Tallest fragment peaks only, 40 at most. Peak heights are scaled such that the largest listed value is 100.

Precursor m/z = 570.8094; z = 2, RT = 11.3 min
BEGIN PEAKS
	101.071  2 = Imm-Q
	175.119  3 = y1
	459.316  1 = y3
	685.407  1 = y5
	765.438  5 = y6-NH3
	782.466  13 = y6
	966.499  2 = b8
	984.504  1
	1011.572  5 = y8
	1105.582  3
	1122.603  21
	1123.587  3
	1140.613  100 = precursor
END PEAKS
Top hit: ETQPPEKRR 0.99
Modified residues: none; Molecular formula: C47H81N17O16; Calculated monoisotopic mass: 1139.6047 Da; Explained intensity: 83%; Cleavages seen: 5 of 8; Taxon: Homo sapiens; Precursor neutral mass: 1139.604 Da

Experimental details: Taxonomy: Homo sapiens. Sample conditions: extract: MHC class I immunoprecipitated peptides. These peptides were analyzed without prior protease digestion. MS used: orbitrap.